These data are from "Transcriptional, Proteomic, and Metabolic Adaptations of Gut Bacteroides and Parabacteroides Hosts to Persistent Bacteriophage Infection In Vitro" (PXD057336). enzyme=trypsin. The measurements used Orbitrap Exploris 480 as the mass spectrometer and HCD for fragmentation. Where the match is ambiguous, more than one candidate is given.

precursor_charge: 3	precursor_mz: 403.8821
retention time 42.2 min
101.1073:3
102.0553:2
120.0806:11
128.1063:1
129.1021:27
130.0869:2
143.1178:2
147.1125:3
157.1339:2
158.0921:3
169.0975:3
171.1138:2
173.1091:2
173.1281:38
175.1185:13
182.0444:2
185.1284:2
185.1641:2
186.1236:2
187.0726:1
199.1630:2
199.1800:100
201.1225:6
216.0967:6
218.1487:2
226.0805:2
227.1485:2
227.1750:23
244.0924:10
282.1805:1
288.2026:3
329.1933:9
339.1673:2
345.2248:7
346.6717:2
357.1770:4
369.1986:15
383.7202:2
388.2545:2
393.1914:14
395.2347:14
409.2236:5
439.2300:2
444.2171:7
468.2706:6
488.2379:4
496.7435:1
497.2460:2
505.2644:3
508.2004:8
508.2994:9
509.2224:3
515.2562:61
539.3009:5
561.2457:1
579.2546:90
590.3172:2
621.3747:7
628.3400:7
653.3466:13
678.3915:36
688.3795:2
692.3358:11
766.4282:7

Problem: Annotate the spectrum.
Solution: 175.1185 [y1 +R], 369.1986 [y3 +GH], 468.2706 [y4 +V], 539.3009 [y5 +A], 653.3466 [y6 +N], 766.4282 [y7 +I], 383.7202 [y7 2+], 505.2644 [y9 2+ +NE], 201.1225 [b2 +SL], 444.2171 [b4 +NE], 158.0921 [y1-NH3], 439.2300 [y8-H2O 2+], 496.7435 [y9-NH3 2+], 173.1281 [a2], 102.0553 [imm. E], 497.2460 [y9-NH3 2+ M+1]

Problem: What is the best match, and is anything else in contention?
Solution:
* SLNEINAVGHR (secure)

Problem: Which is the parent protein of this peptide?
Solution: Acetate kinase (ackA, A0A4Q5H830, Bacteroides intestinalis), residues 81 to 91; it is shared, with other genes numbering 1.